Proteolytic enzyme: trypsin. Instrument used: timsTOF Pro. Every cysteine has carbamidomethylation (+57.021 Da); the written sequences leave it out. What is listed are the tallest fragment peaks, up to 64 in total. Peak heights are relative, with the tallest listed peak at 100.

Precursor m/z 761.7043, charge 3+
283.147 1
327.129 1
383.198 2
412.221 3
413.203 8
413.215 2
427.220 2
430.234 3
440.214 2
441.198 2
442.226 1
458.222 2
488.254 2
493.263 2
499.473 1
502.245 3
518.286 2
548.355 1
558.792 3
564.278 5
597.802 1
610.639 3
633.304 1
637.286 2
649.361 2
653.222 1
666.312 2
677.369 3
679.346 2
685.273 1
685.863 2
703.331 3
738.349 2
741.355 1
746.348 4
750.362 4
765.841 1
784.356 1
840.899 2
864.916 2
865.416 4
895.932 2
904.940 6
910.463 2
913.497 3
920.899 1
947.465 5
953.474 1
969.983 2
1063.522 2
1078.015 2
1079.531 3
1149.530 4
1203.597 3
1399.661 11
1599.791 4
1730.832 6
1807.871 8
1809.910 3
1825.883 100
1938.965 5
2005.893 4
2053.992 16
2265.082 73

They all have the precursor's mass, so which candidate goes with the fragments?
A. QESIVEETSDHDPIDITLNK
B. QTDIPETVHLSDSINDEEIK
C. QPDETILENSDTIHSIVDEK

Final answer: B, QTDIPETVHLSDSINDEEIK. Per candidate, the matched b and y ions number 5 for A, 13 for B and 4 for C.

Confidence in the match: 99%
Ion assignments: {"y16": 1825.883, "y18": 2053.992, "y12": 1399.661, "y16-H2O": 1807.871, "y16-NH3 2+": 904.940, "internal PETVH": 564.278, "y17": 1938.965, "y8": 947.465, "y10": 1149.530, "y14": 1599.791, "y15 2+ iso1": 865.416, "b18-H2O": 2005.893, "b11-H2O": 1203.597, "b13-H2O 2+": 703.331, "b10-H2O 2+": 558.792, "b9-H2O 2+": 502.245, "y17 2+": 969.983, "internal TDIP": 427.220, "b4-H2O": 440.214, "b6-H2O": 666.312, "y15 2+": 864.916, "y4": 518.286, "b4-NH3": 441.198, "y19 2+": 1078.015, "b4": 458.222, "y5": 633.304, "y13-NH3 2+": 741.355, "b3-H2O": 327.129}